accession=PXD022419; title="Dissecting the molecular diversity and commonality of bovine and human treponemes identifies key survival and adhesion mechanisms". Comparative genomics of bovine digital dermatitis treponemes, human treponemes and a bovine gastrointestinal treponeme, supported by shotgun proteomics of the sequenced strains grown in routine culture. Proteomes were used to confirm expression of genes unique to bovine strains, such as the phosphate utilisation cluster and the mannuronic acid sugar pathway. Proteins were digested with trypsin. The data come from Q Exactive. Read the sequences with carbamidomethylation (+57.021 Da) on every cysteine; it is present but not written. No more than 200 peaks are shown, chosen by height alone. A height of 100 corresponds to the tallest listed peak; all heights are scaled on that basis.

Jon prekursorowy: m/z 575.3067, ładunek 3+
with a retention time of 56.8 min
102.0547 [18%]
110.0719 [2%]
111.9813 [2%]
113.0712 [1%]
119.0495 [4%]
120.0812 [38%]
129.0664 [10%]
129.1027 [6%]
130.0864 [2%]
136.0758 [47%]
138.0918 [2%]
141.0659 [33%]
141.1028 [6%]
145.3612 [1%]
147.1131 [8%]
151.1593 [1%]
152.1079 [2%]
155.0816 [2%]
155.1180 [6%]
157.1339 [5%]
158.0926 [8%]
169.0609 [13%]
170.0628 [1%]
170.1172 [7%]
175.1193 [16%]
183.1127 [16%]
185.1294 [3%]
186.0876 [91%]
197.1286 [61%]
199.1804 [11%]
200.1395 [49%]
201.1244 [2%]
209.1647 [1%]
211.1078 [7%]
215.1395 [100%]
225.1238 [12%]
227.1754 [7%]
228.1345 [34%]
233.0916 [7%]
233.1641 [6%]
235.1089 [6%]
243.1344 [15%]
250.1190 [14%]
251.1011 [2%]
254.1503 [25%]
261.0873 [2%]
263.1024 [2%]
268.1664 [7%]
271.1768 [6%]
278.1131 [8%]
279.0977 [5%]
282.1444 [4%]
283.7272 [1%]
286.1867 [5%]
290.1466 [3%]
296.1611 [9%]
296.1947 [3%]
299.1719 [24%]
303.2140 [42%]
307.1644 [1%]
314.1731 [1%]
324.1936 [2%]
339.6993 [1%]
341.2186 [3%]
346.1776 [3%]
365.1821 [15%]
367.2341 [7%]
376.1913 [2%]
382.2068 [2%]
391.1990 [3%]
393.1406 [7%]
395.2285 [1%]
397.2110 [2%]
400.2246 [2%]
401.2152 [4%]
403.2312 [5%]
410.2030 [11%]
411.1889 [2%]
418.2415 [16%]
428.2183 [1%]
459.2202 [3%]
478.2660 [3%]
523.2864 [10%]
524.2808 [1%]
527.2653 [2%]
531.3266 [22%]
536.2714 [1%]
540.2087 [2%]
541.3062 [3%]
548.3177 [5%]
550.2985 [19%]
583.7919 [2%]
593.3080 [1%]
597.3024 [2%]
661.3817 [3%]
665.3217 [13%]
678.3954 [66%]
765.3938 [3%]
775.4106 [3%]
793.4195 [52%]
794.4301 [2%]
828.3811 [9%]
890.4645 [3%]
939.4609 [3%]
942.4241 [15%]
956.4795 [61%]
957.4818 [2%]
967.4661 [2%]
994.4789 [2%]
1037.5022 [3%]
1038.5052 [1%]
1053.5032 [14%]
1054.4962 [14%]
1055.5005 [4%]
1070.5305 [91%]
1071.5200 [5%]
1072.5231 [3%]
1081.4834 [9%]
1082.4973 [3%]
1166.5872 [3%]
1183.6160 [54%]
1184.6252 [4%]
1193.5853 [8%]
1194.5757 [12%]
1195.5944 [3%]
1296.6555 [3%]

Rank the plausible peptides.
ELANILNYDFIDRK
Conf.: 99%

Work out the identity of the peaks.
a1: 102.0547
imm F: 120.0812
y1-18: 129.1027
y1-17: 130.0864
imm Y: 136.0758
y1: 147.1131
y2^2+: 152.1079
int. LA-28: 157.1339
int. AN-28: 158.0926
int. LA: 185.1294
int. AN: 186.0876
int. IL-28: 199.1804
int. NI-28: 200.1395
a2: 215.1395
b2-18: 225.1238
int. IL: 227.1754
int. NI: 228.1345
int. DF-28: 235.1089
b2: 243.1344
int. NY-28: 250.1190
int. YD-28: 251.1011
int. DF: 263.1024
int. NY: 278.1131
int. YD: 279.0977
y2-17: 286.1867
b3-18: 296.1611
int. LAN: 299.1719
y2: 303.2140
b3: 314.1731
y5^2+: 339.6993
int. NIL: 341.2186
int. LNY: 391.1990
int. NYD: 393.1406
y6^2+: 397.2110
y3-17: 401.2152
b4-18: 410.2030
b4-17: 411.1889
y3: 418.2415
b4: 428.2183
b5-18: 523.2864
y4: 531.3266
int. NYDF: 540.2087
y9-17^2+: 583.7919
y5: 678.3954
y6-18: 775.4106
y6: 793.4195
y6 13C: 794.4301
y7-17: 939.4609
y7: 956.4795
y7 13C: 957.4818
y8-17: 1053.5032
y8: 1070.5305
y9-17: 1166.5872
y9: 1183.6160
y9 13C: 1184.6252
b10: 1193.5853

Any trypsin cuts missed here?
1; cleavage was missed after R13.